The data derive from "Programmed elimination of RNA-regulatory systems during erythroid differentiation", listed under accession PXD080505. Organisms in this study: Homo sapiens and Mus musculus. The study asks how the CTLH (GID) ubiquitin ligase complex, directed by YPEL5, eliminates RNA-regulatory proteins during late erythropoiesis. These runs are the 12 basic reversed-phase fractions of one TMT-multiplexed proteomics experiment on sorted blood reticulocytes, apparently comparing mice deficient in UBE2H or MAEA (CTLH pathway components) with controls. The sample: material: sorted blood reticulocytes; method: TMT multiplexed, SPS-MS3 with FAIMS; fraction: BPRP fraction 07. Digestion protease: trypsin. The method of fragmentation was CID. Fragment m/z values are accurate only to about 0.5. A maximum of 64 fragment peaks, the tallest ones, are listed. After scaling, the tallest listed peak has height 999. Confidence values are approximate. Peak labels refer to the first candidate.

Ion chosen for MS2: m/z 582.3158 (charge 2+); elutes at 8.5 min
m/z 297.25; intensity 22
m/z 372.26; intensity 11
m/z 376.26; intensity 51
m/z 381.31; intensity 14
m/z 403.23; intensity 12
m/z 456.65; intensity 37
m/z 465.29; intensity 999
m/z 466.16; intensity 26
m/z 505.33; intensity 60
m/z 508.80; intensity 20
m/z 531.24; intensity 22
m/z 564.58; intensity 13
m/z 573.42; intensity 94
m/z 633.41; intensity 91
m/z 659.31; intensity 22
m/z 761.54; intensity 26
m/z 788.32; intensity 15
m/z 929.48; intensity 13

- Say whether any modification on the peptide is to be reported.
  Yes. Modification(s): a TMT 6/10/11-plex tag on K8.

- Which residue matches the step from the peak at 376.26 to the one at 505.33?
  That is a gap of 129.07, so it matches glutamate (E) (residue mass 129.04).

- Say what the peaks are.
  376.26 → y1
505.33 → y2
633.41 → y3
761.54 → y4
465.29 → y6 2+
403.23 → b4
531.24 → b5
659.31 → b6
788.32 → b7
573.42 → precursor-H2O 2+

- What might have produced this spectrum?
  FSPAQQEK[+229.1629], probability 0.99

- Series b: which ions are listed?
  b4, b5, b6 and b7.

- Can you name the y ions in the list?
  y1, y2, y3, y4 and y6.

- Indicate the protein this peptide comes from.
  GTPase-activating protein and VPS9 domain-containing protein 1 (Gapvd1, Q6PAR5, Mus musculus), residues 226 to 233.